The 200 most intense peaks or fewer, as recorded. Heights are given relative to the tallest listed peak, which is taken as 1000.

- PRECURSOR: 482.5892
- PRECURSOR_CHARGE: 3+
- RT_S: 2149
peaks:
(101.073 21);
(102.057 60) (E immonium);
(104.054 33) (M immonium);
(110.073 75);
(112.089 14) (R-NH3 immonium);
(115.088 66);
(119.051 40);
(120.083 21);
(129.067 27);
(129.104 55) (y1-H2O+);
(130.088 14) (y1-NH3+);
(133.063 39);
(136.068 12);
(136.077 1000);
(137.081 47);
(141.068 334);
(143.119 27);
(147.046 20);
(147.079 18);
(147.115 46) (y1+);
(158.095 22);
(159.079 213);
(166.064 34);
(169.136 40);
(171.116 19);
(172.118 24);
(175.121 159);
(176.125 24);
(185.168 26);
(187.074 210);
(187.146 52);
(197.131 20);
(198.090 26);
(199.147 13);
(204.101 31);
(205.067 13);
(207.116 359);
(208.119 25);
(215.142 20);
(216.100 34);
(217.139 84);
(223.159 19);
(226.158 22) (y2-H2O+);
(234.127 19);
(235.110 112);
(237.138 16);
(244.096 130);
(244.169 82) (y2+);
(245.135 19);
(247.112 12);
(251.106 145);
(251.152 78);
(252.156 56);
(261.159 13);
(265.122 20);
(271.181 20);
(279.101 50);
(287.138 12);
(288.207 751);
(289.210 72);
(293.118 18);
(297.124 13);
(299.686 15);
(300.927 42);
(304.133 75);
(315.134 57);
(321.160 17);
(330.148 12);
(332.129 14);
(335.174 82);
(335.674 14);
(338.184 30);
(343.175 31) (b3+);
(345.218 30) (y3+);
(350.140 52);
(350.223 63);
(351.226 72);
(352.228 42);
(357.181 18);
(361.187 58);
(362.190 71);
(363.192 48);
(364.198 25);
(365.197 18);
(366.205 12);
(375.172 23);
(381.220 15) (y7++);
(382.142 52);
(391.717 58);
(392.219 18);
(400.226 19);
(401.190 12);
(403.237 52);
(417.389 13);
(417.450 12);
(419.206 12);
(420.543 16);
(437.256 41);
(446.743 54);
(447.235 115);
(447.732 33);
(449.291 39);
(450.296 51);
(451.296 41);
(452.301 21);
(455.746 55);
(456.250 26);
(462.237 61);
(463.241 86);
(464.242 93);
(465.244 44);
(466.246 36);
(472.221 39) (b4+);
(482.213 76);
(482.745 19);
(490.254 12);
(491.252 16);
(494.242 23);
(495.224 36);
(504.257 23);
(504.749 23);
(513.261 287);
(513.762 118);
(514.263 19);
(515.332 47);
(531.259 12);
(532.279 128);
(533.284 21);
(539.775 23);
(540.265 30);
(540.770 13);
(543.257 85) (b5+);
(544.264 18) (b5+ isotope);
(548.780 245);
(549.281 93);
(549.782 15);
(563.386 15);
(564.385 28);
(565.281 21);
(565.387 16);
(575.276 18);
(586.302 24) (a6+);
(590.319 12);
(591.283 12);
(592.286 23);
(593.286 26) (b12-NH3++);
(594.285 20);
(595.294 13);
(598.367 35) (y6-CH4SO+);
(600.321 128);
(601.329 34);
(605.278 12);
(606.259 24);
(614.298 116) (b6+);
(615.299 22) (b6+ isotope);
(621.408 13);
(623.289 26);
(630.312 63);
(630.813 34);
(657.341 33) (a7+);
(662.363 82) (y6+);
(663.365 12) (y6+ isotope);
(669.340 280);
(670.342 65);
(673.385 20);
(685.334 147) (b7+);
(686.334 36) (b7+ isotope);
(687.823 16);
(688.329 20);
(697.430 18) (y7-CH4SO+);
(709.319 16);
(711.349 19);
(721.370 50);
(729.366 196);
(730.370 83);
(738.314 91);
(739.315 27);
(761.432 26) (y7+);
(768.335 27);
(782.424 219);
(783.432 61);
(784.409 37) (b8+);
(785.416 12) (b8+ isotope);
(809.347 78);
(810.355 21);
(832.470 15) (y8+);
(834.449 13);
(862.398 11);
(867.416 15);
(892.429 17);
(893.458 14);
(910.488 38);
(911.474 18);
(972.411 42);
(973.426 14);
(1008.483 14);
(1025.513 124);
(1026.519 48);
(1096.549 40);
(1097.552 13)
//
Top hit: RADEAAAVM(ox)GLTPK (fairly confident, 90%)
Modified residues: oxidation on M9
Calculated mass: 1444.7344 Da
Stretches of unproven order: R1-D3, M9-L11

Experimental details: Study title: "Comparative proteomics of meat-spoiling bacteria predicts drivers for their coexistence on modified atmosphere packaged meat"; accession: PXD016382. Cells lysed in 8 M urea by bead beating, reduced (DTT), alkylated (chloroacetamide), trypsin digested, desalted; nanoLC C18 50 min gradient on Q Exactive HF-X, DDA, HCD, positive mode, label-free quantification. Digestion of the proteins employed trypsin. Mass spectrometer Q Exactive HF-X, fragmentation HCD.